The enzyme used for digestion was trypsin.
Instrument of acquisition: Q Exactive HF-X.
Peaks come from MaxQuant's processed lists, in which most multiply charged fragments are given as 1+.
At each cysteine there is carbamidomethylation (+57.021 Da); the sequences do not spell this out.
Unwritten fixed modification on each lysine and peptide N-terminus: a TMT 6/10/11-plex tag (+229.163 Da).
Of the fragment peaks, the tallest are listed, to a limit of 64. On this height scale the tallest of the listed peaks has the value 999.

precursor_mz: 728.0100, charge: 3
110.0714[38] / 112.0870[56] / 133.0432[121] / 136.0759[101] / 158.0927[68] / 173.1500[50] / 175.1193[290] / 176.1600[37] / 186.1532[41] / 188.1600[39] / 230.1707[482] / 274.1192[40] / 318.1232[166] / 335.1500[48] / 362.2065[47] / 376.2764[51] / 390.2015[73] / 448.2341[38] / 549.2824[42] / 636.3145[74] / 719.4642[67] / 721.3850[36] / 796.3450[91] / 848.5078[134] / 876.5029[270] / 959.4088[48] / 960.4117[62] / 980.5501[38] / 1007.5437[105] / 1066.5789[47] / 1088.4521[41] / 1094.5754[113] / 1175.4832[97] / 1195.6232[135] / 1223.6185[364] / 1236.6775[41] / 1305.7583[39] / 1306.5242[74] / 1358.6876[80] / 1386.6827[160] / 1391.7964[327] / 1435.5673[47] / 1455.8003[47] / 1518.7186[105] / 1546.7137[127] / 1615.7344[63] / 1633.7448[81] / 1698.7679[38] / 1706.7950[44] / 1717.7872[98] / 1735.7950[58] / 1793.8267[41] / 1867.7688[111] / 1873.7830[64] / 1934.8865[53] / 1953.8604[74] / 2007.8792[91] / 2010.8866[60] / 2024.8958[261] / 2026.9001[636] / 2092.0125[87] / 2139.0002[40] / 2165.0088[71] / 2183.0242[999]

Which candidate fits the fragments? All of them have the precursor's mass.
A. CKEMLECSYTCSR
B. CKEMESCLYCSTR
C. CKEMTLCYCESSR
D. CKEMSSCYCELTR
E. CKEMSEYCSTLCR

E = CKEMSEYCSTLCR.

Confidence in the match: 0.99
Peak identities:
  230.1707 intact tag
  1223.6185 b6
  175.1193 y1
  876.5029 b3
  318.1232 y2-NH3
  1386.6827 b7
  1195.6232 a6
  848.5078 a3
  1546.7137 b8
  133.0432 imm C(cam)
  1094.5754 b5
  1518.7186 a8
  1007.5437 b4
  136.0759 imm Y
  1175.4832 y9
  796.3450 y6
  1633.7448 b9
  1358.6876 a7
  636.3145 y5
  1306.5242 y10
  390.2015 b1
  158.0927 y1-NH3
  719.4642 a2
  1615.7344 b9-H2O
  112.0870 imm R-NH3
  335.1500 y2
  959.4088 y7
  1435.5673 y11
  362.2065 a1
  1066.5789 a5
  549.2824 y4
  1088.4521 y8
  448.2341 y3